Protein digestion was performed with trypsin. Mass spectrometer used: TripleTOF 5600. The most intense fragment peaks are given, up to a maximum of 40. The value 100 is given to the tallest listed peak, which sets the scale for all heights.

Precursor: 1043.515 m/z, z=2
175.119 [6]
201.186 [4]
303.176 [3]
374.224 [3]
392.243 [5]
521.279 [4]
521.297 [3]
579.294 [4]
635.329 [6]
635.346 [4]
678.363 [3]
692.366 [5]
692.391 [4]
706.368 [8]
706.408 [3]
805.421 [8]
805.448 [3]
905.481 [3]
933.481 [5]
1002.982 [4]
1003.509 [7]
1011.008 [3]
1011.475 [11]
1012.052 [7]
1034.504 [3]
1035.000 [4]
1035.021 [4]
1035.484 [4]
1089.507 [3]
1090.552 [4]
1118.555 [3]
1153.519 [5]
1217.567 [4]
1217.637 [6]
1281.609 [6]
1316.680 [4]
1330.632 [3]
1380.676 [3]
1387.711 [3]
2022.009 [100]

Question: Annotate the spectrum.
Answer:
* 175.119 = y1
* 303.176 = y2
* 392.243 = b1
* 521.279 = b2
* 579.294 = y4
* 635.329 = b3
* 692.366 = y5
* 706.368 = b4
* 805.448 = b5
* 933.481 = b6
* 1034.504 = p-H2O++
* 1035.000 = p-NH3++
* 1118.555 = b8
* 1153.519 = y9
* 1281.609 = y10
* 1380.676 = y11

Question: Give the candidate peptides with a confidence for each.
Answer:
* (+304.21)-SENAVQANM(+15.99)ELEFQR: 0.99

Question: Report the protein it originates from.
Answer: Aconitate hydratase (Ahy_A03g015651, A0A445E1C3), residues 227 to 241 (not unique: other genes encoding it, 2).

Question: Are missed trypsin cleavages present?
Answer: No site was missed.